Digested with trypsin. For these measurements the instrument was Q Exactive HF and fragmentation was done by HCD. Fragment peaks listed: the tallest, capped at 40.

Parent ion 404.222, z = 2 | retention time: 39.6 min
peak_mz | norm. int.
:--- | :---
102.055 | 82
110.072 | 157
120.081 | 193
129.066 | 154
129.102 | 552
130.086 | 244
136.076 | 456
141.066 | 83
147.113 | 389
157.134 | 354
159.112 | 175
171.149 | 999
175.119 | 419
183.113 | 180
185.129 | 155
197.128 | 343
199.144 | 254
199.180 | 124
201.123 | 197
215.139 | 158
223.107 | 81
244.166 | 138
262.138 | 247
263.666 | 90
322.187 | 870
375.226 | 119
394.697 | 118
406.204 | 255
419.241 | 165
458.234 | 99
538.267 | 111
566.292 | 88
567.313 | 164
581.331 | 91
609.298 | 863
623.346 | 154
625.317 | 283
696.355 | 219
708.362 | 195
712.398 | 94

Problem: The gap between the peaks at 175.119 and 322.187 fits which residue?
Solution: Observed 147.068, residue mass 147.068, matched to phenylalanine (F).

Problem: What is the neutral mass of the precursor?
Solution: That works out to 806.429 Da: (m/z − 1.00728) × 2.

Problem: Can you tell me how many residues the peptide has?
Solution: 7 amino acid residues.

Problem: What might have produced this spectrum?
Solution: VVATDFR, confident

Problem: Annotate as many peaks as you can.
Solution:
y1 +R: 175.119
y2 +F: 322.187
y4 +TD: 538.267
y5 +A: 609.298
y6 +V: 708.362
b2 +VV: 199.144
a2: 171.149
imm(F): 120.081

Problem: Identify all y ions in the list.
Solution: y1, y2, y4, y5 and y6.